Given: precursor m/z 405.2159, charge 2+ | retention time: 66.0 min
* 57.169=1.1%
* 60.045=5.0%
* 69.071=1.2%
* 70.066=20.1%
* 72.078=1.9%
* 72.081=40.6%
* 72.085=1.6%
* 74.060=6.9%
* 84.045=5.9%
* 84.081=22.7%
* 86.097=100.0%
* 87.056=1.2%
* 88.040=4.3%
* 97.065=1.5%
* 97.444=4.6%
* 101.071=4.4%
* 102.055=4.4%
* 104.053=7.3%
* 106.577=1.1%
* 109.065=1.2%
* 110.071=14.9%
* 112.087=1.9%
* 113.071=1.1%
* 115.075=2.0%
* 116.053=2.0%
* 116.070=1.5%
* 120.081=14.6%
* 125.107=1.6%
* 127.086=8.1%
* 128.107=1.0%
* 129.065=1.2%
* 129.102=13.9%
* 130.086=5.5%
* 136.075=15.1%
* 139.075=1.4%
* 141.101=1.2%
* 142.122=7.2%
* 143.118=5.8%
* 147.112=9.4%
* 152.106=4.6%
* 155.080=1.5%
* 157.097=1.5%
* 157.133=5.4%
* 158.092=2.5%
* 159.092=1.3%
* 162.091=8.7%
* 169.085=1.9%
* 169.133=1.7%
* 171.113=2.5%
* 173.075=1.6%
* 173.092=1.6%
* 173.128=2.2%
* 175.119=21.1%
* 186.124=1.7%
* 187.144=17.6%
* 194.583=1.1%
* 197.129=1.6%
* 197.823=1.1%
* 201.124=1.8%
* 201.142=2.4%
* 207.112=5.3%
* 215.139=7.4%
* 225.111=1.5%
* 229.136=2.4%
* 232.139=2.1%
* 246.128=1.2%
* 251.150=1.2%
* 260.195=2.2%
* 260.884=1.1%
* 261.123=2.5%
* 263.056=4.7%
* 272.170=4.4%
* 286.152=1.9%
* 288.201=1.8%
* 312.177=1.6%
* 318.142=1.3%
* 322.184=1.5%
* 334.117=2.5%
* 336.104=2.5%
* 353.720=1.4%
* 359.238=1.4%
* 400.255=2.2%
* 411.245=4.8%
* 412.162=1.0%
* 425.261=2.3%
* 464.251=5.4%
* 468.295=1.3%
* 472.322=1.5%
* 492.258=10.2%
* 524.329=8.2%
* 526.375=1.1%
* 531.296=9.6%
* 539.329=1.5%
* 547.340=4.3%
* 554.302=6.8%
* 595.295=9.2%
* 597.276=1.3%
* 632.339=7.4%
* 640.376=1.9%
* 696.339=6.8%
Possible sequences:
1. LTMGM(ox)LK (confidence 95%)
Chemical formula: C34H64N8O10S2; Error: -1.8 ppm; Matched intensity: 42%; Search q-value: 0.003; Source protein: SRC kinase signaling inhibitor 1 (Srcin1, Q9QWI6); Position in protein: 286-292; Measured neutral mass: 808.417 Da
Fragment ions:
147.112	y1
260.195	y2
464.251	y4
595.295	y5
696.339	y6
215.139	b2
129.102	y1-H2O
130.086	y1-NH3
400.255	y4-CH4SO
531.296	y5-CH4SO
632.339	y6-CH4SO
197.129	b2-H2O
187.144	a2
336.104	internal MGM(ox)
74.060	imm T
84.081	imm K-NH3
86.097	imm L/I
104.053	imm M

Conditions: The sample comes from Mus musculus. Recorded for this sample: material: whole brain lysate immunoprecipitate; treatment: control IgG IP; extract: gel plug in-gel tryptic digest. Proteolytic enzyme: trypsin. Fragmentation was carried out by HCD, with Q Exactive Plus as the instrument.